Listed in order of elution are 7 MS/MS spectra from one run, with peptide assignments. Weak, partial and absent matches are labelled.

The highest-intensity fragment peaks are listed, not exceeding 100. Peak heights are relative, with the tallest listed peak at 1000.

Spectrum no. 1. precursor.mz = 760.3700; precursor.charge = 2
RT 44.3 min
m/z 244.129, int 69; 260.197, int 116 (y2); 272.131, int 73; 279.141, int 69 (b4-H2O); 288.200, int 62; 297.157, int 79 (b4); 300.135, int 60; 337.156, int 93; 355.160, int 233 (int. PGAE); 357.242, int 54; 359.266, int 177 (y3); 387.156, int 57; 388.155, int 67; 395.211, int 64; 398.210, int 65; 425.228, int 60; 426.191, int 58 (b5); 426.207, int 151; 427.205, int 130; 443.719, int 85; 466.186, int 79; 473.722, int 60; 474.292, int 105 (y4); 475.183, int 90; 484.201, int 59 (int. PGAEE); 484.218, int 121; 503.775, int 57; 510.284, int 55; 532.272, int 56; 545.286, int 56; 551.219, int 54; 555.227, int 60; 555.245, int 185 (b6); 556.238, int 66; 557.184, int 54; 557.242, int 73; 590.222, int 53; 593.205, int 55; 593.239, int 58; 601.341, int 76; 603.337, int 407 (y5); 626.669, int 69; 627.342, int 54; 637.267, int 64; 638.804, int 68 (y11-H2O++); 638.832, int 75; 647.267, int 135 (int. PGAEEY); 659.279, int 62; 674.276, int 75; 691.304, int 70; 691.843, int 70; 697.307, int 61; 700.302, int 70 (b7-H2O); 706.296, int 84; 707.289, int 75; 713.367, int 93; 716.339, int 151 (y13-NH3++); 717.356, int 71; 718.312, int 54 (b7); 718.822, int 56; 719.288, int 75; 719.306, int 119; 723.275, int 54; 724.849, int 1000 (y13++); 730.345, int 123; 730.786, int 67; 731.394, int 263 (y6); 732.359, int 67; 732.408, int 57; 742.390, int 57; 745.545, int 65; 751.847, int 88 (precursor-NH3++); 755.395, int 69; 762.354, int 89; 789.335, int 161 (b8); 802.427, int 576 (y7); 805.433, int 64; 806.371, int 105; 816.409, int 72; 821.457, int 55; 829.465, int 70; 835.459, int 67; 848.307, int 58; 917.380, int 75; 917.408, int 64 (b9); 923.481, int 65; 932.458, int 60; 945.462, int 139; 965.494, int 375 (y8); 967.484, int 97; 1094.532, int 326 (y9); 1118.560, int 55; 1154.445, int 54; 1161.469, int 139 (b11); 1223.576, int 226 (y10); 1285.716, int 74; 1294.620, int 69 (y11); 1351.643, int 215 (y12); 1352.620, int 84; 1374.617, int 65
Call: APGAEEYAQQ(deam)DVLK
Confidence: 0.95
Other possibilities: APGAEEYAQ(deam)QDVLK, 0.05
Molecular formula: C66H102N16O25
Precursor mass error: +3.4 ppm
Backbone bonds with an ion: 12 of 13
Neutral mass: 1518.725 Da

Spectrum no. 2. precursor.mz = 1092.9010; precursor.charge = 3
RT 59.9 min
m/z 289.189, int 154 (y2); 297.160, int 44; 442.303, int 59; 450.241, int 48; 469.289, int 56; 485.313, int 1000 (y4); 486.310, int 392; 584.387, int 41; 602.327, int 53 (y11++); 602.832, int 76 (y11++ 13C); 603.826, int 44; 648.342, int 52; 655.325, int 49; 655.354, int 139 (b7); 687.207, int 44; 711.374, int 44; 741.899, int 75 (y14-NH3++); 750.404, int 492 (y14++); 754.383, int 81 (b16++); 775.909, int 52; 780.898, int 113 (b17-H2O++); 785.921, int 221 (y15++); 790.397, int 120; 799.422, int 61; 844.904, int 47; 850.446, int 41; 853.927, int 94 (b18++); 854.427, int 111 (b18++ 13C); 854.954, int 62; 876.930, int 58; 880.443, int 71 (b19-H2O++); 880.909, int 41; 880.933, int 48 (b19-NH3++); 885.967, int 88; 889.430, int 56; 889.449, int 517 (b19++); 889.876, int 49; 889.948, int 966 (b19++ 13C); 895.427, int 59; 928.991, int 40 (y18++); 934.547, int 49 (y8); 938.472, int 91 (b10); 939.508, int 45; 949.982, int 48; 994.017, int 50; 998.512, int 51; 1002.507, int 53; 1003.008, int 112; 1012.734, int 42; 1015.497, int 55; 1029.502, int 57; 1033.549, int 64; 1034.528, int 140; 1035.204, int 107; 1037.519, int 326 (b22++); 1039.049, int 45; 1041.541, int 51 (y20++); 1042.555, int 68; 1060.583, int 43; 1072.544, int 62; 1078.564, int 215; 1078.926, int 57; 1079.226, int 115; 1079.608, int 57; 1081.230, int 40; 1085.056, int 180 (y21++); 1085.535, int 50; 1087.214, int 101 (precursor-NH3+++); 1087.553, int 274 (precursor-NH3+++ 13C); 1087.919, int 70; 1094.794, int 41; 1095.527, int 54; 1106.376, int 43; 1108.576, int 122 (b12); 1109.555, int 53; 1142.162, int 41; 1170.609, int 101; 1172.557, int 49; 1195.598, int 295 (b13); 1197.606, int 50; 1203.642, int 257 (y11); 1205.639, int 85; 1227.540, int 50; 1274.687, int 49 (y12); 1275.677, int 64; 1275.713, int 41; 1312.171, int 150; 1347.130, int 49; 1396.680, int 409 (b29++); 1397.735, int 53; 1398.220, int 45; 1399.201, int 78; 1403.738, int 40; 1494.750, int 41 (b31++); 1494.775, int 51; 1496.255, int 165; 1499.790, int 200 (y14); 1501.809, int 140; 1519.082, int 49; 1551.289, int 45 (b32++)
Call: RVASGPSPGEGISPQSAQAPQAPGDNHVVPVLR(cit)
Confidence: 0.40
Neutral mass: 3275.681 Da

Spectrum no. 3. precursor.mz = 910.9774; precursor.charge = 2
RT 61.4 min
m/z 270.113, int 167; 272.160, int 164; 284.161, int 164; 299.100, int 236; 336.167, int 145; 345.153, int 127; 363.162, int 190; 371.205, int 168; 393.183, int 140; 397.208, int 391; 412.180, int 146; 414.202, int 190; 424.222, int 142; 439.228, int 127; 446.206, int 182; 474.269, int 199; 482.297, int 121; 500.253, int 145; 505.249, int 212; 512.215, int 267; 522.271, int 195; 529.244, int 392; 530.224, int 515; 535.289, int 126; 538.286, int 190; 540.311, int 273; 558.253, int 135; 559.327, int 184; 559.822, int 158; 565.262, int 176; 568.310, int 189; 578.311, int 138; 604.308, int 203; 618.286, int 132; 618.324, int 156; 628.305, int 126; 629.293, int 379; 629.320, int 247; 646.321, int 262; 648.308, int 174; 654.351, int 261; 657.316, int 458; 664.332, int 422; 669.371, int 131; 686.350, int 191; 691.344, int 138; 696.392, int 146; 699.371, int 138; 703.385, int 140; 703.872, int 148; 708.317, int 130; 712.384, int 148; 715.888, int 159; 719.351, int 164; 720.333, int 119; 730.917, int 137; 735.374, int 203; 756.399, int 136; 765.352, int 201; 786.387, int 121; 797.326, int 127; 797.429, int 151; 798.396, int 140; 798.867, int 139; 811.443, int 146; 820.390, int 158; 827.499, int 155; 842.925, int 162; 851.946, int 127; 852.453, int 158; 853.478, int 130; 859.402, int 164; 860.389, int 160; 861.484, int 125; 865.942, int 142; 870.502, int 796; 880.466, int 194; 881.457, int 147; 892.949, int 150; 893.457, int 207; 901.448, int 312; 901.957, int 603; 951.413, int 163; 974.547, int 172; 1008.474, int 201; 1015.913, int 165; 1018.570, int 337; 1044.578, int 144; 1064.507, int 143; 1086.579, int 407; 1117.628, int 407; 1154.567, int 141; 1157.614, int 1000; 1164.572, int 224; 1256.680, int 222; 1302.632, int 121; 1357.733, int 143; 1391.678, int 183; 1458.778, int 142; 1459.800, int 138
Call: no confident match
Neutral mass: 1819.940 Da

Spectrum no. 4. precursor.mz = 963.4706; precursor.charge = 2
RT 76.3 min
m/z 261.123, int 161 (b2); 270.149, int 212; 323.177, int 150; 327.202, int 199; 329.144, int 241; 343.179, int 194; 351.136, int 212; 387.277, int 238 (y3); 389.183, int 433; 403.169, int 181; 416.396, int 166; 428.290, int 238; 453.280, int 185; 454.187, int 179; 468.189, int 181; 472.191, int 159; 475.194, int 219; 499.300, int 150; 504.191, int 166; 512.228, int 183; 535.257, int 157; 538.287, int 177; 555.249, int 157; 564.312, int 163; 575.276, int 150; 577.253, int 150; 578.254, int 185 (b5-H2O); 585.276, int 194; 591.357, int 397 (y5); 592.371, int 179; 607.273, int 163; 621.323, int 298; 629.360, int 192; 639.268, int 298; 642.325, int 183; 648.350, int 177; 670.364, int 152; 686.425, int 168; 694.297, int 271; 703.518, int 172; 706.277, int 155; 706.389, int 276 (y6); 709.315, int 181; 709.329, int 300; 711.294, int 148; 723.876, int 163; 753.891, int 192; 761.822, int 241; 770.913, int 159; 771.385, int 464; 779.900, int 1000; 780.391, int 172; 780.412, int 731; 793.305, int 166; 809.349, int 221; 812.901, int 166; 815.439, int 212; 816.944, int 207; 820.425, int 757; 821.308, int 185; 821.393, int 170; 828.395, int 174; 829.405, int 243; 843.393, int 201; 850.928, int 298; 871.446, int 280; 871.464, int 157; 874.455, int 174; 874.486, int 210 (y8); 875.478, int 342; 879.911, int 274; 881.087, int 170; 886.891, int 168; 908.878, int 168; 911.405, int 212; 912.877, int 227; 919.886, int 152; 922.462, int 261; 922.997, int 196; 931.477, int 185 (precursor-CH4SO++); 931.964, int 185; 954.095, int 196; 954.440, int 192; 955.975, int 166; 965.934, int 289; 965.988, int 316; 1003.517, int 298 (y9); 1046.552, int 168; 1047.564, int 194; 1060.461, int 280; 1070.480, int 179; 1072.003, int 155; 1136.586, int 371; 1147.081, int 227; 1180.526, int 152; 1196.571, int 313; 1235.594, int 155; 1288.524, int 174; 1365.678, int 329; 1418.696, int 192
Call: M(ox)LTFSNNVEPAN(deam)GFLVR
Confidence: 0.30
Neutral mass: 1924.927 Da

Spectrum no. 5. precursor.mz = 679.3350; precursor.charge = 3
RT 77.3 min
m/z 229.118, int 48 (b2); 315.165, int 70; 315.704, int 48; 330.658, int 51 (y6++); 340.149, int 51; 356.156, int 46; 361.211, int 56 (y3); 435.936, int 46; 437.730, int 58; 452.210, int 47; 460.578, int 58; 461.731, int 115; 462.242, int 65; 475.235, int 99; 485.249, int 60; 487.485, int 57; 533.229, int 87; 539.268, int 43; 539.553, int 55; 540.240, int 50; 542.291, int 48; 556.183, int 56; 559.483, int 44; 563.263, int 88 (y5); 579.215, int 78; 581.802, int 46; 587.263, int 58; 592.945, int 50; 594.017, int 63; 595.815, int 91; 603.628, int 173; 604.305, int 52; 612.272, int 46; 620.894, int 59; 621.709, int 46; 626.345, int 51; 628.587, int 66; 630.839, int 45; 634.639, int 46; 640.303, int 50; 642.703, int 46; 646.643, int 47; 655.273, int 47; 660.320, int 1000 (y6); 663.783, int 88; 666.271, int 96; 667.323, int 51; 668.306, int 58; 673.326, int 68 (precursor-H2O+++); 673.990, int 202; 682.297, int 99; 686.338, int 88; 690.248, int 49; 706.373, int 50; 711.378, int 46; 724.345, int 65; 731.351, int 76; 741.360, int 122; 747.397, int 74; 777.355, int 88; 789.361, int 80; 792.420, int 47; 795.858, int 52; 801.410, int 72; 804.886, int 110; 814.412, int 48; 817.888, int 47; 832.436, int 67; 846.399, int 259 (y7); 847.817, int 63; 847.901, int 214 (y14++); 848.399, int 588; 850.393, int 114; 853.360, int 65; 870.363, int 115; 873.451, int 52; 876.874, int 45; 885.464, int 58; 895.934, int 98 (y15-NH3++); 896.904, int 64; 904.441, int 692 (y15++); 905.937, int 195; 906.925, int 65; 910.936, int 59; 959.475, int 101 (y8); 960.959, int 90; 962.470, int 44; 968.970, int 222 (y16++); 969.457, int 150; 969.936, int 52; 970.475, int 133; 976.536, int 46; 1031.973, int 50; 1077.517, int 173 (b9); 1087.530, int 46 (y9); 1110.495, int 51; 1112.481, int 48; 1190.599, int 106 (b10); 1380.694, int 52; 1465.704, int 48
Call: VELSEQQLQLWPSDVDK with a sodium ion in place of a proton (+21.982 Da); the site is not settled
Confidence: 0.90
Neutral mass: 2034.983 Da

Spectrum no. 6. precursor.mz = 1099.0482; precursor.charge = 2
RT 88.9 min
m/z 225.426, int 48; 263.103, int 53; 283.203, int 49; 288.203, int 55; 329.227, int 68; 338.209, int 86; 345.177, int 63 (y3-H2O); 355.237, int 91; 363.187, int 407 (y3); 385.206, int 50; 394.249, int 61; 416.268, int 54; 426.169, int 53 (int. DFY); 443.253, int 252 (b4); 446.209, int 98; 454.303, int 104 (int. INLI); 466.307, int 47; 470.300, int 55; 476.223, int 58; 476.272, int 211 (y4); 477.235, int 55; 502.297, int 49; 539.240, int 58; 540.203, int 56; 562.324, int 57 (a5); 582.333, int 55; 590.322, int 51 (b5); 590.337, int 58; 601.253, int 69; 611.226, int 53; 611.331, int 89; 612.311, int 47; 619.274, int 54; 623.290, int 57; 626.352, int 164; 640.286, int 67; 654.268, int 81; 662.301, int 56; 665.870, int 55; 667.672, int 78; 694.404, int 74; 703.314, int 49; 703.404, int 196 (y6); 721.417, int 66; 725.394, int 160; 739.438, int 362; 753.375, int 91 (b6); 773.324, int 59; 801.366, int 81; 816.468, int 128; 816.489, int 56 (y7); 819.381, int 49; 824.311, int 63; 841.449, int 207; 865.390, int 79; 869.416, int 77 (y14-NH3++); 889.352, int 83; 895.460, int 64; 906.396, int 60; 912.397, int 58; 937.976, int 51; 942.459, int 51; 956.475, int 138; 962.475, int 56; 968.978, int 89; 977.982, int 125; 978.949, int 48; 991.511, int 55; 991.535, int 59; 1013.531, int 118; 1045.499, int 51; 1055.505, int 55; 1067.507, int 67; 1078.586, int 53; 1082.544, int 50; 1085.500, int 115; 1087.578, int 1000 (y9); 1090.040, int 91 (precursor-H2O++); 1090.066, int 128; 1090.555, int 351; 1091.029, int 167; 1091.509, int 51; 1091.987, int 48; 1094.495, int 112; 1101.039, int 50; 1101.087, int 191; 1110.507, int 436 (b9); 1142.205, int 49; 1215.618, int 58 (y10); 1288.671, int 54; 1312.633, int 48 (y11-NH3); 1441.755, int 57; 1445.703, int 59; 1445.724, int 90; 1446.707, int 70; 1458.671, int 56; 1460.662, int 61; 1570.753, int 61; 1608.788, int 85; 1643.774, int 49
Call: TLIDFYDNQPC(pam)INLIESK
Confidence: 0.99
Molecular formula: C98H153N23O32S
Precursor mass error: +2.1 ppm
Backbone bonds with an ion: 9 of 17
Neutral mass: 2196.082 Da
Cleavage: one end was not made by the enzyme

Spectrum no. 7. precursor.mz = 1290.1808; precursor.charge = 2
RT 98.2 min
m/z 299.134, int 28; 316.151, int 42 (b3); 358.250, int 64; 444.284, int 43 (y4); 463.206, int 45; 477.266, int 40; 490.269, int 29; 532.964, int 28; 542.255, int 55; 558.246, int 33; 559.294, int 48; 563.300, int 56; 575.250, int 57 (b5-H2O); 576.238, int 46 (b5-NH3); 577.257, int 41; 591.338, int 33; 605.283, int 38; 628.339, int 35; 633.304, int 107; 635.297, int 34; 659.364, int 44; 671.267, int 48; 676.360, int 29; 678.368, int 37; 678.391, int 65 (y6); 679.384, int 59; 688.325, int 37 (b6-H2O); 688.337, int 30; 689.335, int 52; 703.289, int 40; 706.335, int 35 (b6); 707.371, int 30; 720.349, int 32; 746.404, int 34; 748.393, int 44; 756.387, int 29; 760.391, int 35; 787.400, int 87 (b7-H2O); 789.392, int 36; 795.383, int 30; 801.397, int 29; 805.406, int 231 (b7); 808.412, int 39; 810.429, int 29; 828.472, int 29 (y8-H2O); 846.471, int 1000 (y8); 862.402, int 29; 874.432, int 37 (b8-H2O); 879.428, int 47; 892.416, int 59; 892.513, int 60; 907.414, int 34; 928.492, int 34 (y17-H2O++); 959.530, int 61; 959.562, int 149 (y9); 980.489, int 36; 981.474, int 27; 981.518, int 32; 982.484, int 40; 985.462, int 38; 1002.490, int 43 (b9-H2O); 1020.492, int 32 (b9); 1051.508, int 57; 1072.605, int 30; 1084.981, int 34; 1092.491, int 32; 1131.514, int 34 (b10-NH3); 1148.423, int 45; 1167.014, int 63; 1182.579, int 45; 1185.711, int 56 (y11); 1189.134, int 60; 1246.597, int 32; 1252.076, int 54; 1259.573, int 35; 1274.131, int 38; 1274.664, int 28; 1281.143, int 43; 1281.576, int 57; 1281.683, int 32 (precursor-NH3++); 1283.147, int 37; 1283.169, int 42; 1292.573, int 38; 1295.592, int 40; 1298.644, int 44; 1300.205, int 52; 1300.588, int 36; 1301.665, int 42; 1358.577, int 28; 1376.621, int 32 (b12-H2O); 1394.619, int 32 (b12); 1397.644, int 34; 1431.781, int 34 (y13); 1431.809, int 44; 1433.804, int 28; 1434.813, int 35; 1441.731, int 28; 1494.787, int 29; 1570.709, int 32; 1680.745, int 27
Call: ESVNYLVSQQN(deam)MLLIPASFSPLK
Confidence: 0.80
Other possibilities: ESVNYLVSQQ(deam)NMLLIPASFSPLK, 0.05
Neutral mass: 2578.347 Da

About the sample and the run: The sample is from Homo sapiens. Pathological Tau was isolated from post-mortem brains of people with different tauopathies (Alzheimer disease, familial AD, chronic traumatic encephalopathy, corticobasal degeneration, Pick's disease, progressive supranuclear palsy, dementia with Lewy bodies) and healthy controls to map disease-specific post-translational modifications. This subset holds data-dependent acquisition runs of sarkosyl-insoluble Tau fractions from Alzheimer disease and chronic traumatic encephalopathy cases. Sample details: material: cerebral cortex; clinical group: chronic traumatic encephalopathy; extract: sarkosyl-insoluble fraction. The enzyme used for digestion was trypsin. The instrument in this experiment was timsTOF Pro.